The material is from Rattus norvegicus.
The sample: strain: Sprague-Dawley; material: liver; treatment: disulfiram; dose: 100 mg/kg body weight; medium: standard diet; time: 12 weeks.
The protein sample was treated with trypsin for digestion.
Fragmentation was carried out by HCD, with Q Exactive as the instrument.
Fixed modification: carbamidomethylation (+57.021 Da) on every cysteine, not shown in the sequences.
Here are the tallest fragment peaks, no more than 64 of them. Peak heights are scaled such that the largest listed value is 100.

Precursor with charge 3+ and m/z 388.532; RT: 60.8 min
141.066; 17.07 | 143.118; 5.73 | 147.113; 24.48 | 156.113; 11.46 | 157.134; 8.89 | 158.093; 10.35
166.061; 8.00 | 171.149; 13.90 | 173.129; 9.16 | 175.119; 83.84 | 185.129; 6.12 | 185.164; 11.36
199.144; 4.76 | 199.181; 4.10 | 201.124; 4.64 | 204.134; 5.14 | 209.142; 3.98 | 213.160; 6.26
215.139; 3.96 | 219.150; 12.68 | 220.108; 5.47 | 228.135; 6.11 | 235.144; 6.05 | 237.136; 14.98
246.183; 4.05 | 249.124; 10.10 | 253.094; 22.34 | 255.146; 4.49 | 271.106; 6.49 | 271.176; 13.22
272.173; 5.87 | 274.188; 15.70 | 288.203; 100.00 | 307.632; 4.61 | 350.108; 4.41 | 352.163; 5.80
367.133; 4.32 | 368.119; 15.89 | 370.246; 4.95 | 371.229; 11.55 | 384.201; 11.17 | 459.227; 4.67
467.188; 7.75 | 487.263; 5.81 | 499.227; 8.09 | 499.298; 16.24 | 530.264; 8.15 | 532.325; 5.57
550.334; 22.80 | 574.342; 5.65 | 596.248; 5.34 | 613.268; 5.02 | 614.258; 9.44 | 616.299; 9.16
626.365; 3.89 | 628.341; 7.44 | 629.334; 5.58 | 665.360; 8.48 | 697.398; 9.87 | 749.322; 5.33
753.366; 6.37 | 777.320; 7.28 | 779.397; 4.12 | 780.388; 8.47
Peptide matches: {"FVHDN(deam)YVIR": 0.99}
Chemical formula: C54H78N14O15
Calculated mass: 1162.5771 Da
Intensity explained: 58%
Backbone bonds with an ion: 7 of 8
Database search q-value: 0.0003
From protein: Carbamoyl-phosphate synthase [ammonia], mitochondrial (Cps1, P07756)
Taxon: Rattus norvegicus
Fragment annotation:
288.203: y(2)
175.119: y(1)
550.334: y(4)
253.094: int(HD)
368.119: int(HDN(deam))
237.136: int(VH)
271.176: y(2)-NH3
219.150: a(2)
185.164: int(VI-CO)
384.201: b(3)
158.093: y(1)-NH3
614.258: b(5)
665.360: y(5)
780.388: y(6)
499.227: b(4)
467.188: int(VHDN(deam))
777.320: b(6)
213.160: int(VI)
352.163: int(VHD)
532.325: y(4)-H2O
596.248: b(5)-H2O
749.322: a(6)
370.246: y(3)-NH3
459.227: y(7) 2+
307.632: b(5) 2+